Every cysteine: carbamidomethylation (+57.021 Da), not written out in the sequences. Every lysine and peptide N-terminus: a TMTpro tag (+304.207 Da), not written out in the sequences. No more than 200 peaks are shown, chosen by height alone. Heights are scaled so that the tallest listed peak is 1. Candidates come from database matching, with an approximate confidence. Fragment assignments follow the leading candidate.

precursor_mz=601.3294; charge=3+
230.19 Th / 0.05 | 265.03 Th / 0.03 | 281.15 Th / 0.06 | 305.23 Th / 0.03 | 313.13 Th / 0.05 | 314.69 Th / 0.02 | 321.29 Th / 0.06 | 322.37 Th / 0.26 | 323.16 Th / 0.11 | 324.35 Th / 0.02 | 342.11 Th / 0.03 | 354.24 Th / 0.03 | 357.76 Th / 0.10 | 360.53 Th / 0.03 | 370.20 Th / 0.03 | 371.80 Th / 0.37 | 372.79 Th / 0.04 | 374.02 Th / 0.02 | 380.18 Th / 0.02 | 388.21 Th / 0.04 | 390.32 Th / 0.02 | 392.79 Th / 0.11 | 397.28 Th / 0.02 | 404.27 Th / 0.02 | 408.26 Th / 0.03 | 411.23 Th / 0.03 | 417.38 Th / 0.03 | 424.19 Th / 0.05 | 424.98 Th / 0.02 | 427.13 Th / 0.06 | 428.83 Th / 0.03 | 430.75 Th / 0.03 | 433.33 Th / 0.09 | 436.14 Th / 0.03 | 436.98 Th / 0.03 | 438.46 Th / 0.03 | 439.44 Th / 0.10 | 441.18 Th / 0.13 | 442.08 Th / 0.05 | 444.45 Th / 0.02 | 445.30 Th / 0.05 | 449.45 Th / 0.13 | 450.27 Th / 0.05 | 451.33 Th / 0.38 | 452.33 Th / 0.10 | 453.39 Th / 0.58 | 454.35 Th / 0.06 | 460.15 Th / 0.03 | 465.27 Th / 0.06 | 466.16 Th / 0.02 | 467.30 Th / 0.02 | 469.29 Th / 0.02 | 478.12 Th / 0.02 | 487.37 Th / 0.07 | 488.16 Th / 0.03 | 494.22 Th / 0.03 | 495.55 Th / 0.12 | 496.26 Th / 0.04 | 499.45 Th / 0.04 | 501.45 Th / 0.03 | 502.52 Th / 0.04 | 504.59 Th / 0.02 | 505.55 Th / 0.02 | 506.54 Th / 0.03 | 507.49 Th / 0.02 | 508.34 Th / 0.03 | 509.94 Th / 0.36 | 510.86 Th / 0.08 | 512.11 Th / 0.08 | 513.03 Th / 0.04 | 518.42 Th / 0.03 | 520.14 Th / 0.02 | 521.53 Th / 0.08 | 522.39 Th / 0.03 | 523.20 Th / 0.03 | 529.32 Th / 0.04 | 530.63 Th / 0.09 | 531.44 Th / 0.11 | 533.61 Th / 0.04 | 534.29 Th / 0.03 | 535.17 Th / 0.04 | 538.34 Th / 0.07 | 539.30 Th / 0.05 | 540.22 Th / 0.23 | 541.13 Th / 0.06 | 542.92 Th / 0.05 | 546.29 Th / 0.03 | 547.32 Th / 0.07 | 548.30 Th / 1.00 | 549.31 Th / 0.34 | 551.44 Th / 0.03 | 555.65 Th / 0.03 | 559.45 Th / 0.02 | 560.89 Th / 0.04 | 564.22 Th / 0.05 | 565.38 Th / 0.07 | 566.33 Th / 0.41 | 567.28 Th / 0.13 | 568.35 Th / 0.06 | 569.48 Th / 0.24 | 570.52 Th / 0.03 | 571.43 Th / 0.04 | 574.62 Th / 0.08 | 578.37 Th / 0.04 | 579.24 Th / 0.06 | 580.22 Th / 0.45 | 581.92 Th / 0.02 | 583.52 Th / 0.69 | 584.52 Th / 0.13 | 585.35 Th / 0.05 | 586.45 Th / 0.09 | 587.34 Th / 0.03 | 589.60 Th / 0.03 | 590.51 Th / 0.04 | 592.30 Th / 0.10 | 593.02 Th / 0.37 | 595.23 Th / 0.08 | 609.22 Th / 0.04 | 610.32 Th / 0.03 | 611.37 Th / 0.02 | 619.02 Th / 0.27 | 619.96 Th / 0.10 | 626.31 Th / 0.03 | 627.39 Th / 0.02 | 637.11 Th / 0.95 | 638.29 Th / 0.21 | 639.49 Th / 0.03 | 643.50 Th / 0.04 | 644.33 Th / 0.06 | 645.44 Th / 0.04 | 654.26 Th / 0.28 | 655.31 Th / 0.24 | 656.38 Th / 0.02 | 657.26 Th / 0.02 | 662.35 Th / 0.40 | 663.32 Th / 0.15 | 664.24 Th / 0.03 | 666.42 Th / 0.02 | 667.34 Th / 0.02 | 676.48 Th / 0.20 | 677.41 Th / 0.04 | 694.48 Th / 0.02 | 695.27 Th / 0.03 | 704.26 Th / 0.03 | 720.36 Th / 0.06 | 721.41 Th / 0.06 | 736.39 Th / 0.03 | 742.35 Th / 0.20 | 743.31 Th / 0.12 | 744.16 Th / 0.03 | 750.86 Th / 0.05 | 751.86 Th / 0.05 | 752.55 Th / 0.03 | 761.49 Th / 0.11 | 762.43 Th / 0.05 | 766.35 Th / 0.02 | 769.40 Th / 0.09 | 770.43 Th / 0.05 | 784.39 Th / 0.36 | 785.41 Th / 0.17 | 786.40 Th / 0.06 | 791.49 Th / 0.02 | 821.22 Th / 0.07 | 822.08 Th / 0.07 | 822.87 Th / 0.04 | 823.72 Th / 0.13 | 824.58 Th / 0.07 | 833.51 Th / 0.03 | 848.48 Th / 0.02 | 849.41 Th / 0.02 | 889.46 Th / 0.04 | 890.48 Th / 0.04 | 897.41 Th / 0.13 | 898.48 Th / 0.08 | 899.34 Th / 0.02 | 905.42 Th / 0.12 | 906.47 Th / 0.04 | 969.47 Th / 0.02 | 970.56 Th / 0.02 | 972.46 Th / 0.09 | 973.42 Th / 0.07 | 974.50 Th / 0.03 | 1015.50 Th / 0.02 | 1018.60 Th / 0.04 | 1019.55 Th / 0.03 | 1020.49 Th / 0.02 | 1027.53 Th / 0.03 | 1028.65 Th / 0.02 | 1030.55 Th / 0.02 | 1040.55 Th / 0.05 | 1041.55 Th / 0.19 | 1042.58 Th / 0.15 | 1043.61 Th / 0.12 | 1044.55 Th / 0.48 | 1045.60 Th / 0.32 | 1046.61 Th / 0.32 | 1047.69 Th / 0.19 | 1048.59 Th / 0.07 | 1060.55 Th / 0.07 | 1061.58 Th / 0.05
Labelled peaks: 451.33 [y1 +K]; 566.33 [y2 +D]; 784.39 [y4 +M(ox)A]; 392.79 [y4²⁺]; 897.41 [y5 +I]; 449.45 [y5²⁺]; 1060.55 [y6 +Y]; 530.63 [y6²⁺]; 580.22 [y7²⁺ +V]; 529.32 [b2 +SH]; 322.37 [b3²⁺ +N]; 742.35 [b4 +V]; 371.80 [b4²⁺]; 905.42 [b5 +Y]; 453.39 [b5²⁺]; 1018.60 [b6 +I]; 509.94 [b6²⁺]; 583.52 [b7²⁺ +M(ox)]; 619.02 [b8²⁺ +A]; 676.48 [b9²⁺ +D]; 433.33 [y1-H2O]; 452.33 [y1 13C]; 567.28 [y2 13C]; 743.31 [b4 13C]; 785.41 [y4 13C]; 898.48 [y5 13C]; 906.47 [b5 13C]; 1061.58 [y6 13C]
Peptide matches:
#1 SHNVYIM(ox)ADK	firm, 99%
Calculated monoisotopic mass: 1800.9690 Da
Error: -1.4 ppm
Matched intensity: 32%
Bonds covered: 8 of 9
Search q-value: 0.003
Protein's organism: Aequorea victoria
Precursor neutral mass: 1800.966 Da
Peptide ends: one end was not made by the enzyme
Order not shown by the fragments: S1-H2

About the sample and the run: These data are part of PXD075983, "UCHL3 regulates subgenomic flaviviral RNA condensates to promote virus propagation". The sample material stems from Homo sapiens. The proteins were cleaved with trypsin. MS2 spectra: CID, acquired on Q Exactive HF. Fragments were measured at unit resolution, so match them within 0.5 m/z.